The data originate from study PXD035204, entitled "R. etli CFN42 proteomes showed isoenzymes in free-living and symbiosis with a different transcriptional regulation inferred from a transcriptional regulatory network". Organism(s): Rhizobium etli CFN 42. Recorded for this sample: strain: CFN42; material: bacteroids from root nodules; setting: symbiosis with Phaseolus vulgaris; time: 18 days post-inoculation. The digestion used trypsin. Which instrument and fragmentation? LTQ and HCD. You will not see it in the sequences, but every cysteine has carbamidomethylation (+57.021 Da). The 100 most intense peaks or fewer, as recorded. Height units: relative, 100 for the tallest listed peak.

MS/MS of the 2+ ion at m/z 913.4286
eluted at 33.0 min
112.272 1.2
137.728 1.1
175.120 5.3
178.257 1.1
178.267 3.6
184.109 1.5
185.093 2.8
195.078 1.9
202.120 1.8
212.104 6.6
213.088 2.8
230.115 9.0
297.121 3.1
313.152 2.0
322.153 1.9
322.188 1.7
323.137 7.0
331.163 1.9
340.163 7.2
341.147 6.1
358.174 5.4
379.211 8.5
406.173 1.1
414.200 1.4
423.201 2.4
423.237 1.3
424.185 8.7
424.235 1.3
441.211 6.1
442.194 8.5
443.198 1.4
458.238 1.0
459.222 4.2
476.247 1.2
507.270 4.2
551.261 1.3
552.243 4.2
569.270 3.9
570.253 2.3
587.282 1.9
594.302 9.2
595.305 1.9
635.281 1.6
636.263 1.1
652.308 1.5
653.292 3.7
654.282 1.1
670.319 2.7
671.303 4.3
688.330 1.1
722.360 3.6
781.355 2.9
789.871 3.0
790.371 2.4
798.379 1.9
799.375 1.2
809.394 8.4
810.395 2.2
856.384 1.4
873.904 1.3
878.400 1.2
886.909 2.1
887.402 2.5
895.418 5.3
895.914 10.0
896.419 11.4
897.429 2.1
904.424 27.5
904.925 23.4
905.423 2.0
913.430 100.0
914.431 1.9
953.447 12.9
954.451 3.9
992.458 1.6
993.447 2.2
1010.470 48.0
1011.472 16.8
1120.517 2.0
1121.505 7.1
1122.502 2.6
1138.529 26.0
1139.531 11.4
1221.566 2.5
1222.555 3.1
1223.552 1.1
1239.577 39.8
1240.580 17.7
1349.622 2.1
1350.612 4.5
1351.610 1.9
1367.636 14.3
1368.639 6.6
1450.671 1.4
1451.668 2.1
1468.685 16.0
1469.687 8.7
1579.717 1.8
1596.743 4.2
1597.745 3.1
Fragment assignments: 175.120 y1; 322.188 y2; 379.211 y3; 507.270 y4; 594.302 y5; 722.360 y6; 809.394 y7; 953.447 y9; 1010.470 y10; 1138.529 y11; 1239.577 y12; 1367.636 y13; 1468.685 y14; 1596.743 y15; 230.115 b2; 358.174 b3; 459.222 b4; 587.282 b5; 688.330 b6; 992.458 y10-H2O; 993.447 y10-NH3; 1120.517 y11-H2O; 1121.505 y11-NH3; 1221.566 y12-H2O; 1222.555 y12-NH3; 1349.622 y13-H2O; 1350.612 y13-NH3; 1450.671 y14-H2O; 1451.668 y14-NH3; 1579.717 y15-NH3; 789.871 y15-H2O++; 212.104 b2-H2O; 213.088 b2-NH3; 340.163 b3-H2O; 341.147 b3-NH3; 441.211 b4-H2O; 442.194 b4-NH3; 569.270 b5-H2O; 570.253 b5-NH3; 670.319 b6-H2O; 671.303 b6-NH3; 798.379 b7-H2O; 856.384 b8-NH3; 202.120 a2; 904.424 prec-H2O++; 913.430 prec++; 313.152 TQT-H2O internal; 331.163 TQT internal; 443.198 b4-NH3 isotope; 595.305 y5 isotope; 790.371 y15-H2O++ isotope; 810.395 y7 isotope; 904.925 prec-H2O++ isotope; 905.423 prec-H2O++ 2nd isotope; 954.451 y9 isotope; 1011.472 y10 isotope; 1122.502 y11-NH3 isotope; 1139.531 y11 isotope; 1223.552 y12-NH3 isotope; 1240.580 y12 isotope; 1351.610 y13-NH3 isotope; 1368.639 y13 isotope; 1469.687 y14 isotope; 1597.745 y15 isotope
Leading candidate: QTQTQTQGGSSQSQGFR, 0.99
Modifications: none
Calculated mass: 1824.8351 Da
Share of listed intensity explained: 85%
Bond coverage: 14 of 16
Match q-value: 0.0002
Precursor neutral mass: 1824.843 Da